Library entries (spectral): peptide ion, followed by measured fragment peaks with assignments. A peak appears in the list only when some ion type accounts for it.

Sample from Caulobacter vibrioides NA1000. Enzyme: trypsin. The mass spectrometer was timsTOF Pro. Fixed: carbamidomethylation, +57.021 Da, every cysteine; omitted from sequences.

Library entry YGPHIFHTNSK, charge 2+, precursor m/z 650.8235
1300.64 : 100 "precursor"
1154.54 : 7 "b10"
1137.58 : 12 "y10"
1062.55 : 2 "y9-H2O"
953.46 : 2 "b8"
852.41 : 2 "b7"
846.44 : 3 "y7"
733.36 : 5 "y6"
715.36 : 4 "b6"
586.29 : 3 "y5"
568.76 : 1 "b10-H2O²⁺"
568.30 : 2 "b5"
560.29 : 1 "y10-H2O²⁺"
540.78 : 7 "y9²⁺"
477.23 : 2 "b8²⁺"
455.20 : 5 "b4"
449.24 : 1 "y4"
427.21 : 2 "a4"
348.19 : 2 "y3"
Confidence: confident, 99%

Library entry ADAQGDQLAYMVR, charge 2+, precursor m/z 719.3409
1052.51 : 72 "y9"
1016.45 : 22 "b10-NH3"
995.49 : 62 "y8"
880.46 : 31 "y7"
675.31 : 22 "y12-NH3²⁺"
639.33 : 100 "y5"
626.31 : 23 "y11²⁺"
568.28 : 59 "y4"
443.19 : 29 "b5"
405.23 : 31 "y3"
386.16 : 22 "b4"
368.15 : 26 "b4-H2O"
274.18 : 32 "y2"
Confidence: confident, 99%

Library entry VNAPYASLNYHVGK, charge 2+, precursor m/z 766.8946
1248.63 : 100 "y11"
1151.58 : 17 "y10"
988.52 : 15 "y9"
917.48 : 10 "y8"
831.46 : 4 "y7 13C"
830.45 : 3 "y7"
717.37 : 6 "y6"
660.34 : 12 "y12²⁺"
616.31 : 3 "b6"
545.27 : 6 "b5"
528.26 : 3 "int(LNYH)"
332.16 : 3 "int(APY)"
285.16 : 3 "b3"
214.12 : 3 "b2"
197.09 : 3 "b2-NH3"
Confidence: confident, 99%